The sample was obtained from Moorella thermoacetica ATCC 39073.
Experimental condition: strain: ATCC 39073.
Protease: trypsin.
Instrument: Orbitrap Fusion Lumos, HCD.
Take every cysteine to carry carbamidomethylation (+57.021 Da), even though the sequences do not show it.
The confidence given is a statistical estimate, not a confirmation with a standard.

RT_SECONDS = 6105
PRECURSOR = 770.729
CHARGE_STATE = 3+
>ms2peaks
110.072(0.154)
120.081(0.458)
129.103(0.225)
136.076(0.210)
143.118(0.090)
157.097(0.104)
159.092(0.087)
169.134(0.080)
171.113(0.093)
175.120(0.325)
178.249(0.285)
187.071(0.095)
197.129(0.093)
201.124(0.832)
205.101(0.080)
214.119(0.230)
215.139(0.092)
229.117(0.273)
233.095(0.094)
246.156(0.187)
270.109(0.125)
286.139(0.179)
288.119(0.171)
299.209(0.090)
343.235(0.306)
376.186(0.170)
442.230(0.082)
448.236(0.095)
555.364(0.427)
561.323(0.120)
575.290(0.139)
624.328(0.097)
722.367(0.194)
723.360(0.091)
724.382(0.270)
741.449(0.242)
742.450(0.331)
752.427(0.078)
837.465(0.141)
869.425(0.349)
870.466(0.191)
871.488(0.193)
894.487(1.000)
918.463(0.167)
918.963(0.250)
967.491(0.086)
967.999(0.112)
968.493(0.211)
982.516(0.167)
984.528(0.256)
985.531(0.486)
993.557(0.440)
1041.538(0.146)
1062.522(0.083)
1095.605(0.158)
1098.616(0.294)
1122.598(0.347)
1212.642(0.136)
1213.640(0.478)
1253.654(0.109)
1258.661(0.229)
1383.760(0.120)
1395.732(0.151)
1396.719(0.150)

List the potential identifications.
DIFVTTTHHYLLFFTNQGR, high, 99%

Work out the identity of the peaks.
201.124 = a_2, 120.081 = imm(F), 869.425 = y_7, 175.120 = y_1, 229.117 = b_2, 918.963 = b_15^2, 1258.661 = y_10, 968.493 = y_16^2 iso1, 136.076 = imm(Y), 722.367 = y_6, 376.186 = b_3, 982.516 = y_8, 918.463 = y_15^2, 1095.605 = y_9, 110.072 = imm(H), 1395.732 = y_11, 1041.538 = y_17^2, 575.290 = y_5, 967.999 = y_16^2, 967.491 = b_16-NH3^2
Likely co-fragmented peptide: GETMEVGLYLAMAR (2+), giving 187.071 = b_2, 246.156 = y_2, 288.119 = b_3, 448.236 = y_4, 724.382 = y_6, 837.465 = y_7, 894.487 = y_8, 993.557 = y_9, 1122.598 = y_10